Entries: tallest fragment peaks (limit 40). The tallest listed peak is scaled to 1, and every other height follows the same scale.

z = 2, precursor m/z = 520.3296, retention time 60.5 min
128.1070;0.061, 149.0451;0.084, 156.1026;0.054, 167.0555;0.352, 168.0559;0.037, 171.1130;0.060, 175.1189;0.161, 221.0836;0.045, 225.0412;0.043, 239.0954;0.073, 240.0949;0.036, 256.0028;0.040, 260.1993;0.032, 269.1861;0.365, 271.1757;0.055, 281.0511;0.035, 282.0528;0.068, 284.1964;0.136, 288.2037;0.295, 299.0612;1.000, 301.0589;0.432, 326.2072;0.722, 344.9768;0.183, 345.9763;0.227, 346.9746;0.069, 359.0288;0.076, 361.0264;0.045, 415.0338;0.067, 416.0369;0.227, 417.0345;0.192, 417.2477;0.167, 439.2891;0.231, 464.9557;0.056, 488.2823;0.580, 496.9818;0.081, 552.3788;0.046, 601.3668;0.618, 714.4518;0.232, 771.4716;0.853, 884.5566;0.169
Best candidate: (+42.01)-LLGLLAELR
Confidence in the match: firm, 99%
Modified residues: acetylation on the N-terminus
Monoisotopic mass: 1038.6437 Da
Error: +0.9 ppm
Explained intensity: 58%
Cleavages seen: 8 of 8
Protein match: Nuclear receptor subfamily 1 group I member 3 (NR1I3, Q14994)
Organism: Homo sapiens
Identified fragments: 128.1070: a1, 156.1026: b1, 171.1130: LG internal, 175.1189: y1, 269.1861: b2, 271.1757: y2-17, 284.1964: LGL internal, 288.2037: y2, 326.2072: b3, 417.2477: y3, 439.2891: b4, 488.2823: y4, 552.3788: b5, 601.3668: y5, 714.4518: y6, 771.4716: y7, 884.5566: y8

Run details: The sample comes from Homo sapiens. Digestion protease: trypsin. For these spectra the fragmentation method was HCD.